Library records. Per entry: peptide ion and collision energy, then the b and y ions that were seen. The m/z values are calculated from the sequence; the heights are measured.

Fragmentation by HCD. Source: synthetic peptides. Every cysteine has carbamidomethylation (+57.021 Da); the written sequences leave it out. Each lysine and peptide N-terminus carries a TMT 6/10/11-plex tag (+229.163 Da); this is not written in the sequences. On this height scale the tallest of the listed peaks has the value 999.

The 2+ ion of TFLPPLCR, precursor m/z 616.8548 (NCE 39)
[
- 175.119 (819) y1
- 321.673 (20) y5^2+
- 331.218 (290) b1
- 335.150 (40) y2
- 448.234 (20) y3
- 478.286 (579) b2
- 545.286 (90) y4
- 591.370 (999) b3
- 642.339 (659) y5
- 755.423 (120) y6
- 898.560 (70) b6
- 902.492 (240) y7
- 1058.591 (80) b7
]

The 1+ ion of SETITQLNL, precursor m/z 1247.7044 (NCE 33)
[
- 317.202 (130) b1
- 446.245 (340) b2
- 547.292 (929) b3
- 660.377 (859) b4
- 761.424 (659) b5
- 889.483 (999) b6
- 1002.567 (490) b7
- 1116.610 (330) b8
]

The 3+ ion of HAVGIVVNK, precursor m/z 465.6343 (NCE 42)
[
- 184.118 (50) b1^2+
- 219.637 (50) b2^2+
- 269.171 (50) b3^2+
- 297.682 (230) b4^2+
- 354.224 (10) b5^2+
- 367.229 (559) b1
- 376.276 (320) y1
- 438.266 (569) b2
- 490.319 (709) y2
- 537.335 (290) b3
- 589.387 (390) y3
- 594.356 (999) b4
- 688.456 (70) y4
- 707.440 (210) b5
- 806.509 (30) b6
]

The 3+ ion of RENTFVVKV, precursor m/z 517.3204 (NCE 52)
[
- 118.086 (50) y1
- 193.639 (250) b1^2+
- 258.161 (150) b2^2+
- 315.182 (250) b3^2+
- 365.706 (380) b4^2+
- 439.240 (370) b5^2+
- 475.344 (999) y2
- 488.774 (80) b6^2+
- 515.314 (160) b2
- 574.413 (519) y3
- 629.357 (80) b3
- 673.481 (120) y4
- 730.405 (170) b4
- 820.549 (40) y5
- 877.473 (170) b5
- 976.541 (60) b6
]

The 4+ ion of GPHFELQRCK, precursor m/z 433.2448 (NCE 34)
[
- 261.155 (430) b3^2+
- 268.657 (10) y2^2+
- 287.192 (420) b1
- 334.690 (90) b4^2+
- 346.707 (20) y3^2+
- 376.276 (80) y1
- 384.244 (360) b2
- 398.891 (10) b8^3+
- 399.211 (160) b5^2+
- 403.892 (20) y7^3+
- 410.737 (80) y4^2+
- 449.578 (20) y8^3+
- 455.753 (40) b6^2+
- 467.279 (400) y5^2+
- 481.929 (20) y9^3+
- 519.782 (10) b7^2+
- 521.303 (320) b3
- 531.800 (689) y6^2+
- 536.306 (80) y2
- 605.334 (999) y7^2+
- 673.864 (60) y8^2+
]